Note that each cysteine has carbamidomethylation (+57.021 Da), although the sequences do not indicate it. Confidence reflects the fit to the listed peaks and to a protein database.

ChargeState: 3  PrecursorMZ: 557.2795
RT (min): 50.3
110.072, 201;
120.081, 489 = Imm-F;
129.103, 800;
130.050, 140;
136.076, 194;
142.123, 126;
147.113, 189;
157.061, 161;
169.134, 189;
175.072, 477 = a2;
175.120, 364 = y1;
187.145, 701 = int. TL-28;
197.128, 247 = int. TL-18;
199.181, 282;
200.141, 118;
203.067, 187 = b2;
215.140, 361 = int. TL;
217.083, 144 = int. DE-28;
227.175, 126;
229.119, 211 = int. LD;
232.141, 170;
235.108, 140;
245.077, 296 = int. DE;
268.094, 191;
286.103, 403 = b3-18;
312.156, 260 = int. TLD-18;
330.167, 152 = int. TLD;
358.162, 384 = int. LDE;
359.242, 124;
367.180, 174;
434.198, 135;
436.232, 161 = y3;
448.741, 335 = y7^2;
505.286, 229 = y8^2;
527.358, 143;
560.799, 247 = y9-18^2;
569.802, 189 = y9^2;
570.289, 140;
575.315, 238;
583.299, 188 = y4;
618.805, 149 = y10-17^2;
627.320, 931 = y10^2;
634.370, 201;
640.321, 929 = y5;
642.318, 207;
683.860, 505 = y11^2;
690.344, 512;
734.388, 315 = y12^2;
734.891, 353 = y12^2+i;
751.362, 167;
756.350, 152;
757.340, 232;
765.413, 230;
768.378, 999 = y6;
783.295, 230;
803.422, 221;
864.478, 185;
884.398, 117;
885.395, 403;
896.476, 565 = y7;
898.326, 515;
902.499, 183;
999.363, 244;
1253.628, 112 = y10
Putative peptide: DSTLDEIKQGFNFR [99%]
PTMs: none | Theoretical neutral mass: 1668.8107 Da | Intensity explained: 58% | Protein's organism: Homo sapiens

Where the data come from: The origin of the sample is Homo sapiens. Fragmentation mode: HCD.